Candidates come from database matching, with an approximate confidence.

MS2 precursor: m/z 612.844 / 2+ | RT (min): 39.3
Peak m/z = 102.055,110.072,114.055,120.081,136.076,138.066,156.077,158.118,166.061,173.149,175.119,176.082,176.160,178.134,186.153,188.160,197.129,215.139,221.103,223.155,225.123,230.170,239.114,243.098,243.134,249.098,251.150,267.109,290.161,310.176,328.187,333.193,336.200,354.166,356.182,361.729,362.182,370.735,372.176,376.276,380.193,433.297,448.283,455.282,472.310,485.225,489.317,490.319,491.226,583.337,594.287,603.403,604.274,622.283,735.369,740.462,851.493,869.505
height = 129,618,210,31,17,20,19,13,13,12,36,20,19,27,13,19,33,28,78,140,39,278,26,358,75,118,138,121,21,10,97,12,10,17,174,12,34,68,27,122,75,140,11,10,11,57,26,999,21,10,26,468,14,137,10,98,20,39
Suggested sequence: [Acetyl]-AELEHLGGK[TMT6plex]
P(correct): 99%
Competing matches: none close
Modifications: acetylation on the N-terminus and a TMT 6/10/11-plex tag on K9
Explained intensity: 91%
Cleavages seen: 8 of 8
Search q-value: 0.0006
Neutral mass: 1223.673 Da
Residues whose order the peaks leave open: none
Marked peaks:
mz,ion
376.276,y1
433.297,y2
490.319,y3
603.403,y4
740.462,y5
370.735,y5²⁺
869.505,y6
114.055,b1
243.098,b2
356.182,b3
485.225,b4
622.283,b5
735.369,b6
472.310,y3-H2O
851.493,y6-H2O
604.274,b5-H2O
328.187,a3
594.287,a5
215.139,internal EL-CO
223.155,internal HL-CO
225.123,internal EL-H2O
239.114,internal EH-CO
243.134,internal EL
249.098,internal EH-H2O
251.150,internal HL
267.109,internal EH
354.166,internal ELE-H2O
362.182,internal LEH-H2O
372.176,internal ELE
380.193,internal LEH
102.055,imm(E)
110.072,imm(H)
230.170,cleaved tag

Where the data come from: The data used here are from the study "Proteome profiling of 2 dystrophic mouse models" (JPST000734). This one is from Mus musculus. Conditions of this sample: strain: C57BL/6 background; material: tibialis anterior muscle; health: mixed: healthy and Duchenne muscular dystrophy models; time: 80 weeks of age; multiplexed genotypes: wild type, mdx, mdx52 (3 mice each); fraction: IEF fraction 46. Digestion of the proteins employed trypsin. Spectra from Q Exactive, fragmentation method HCD.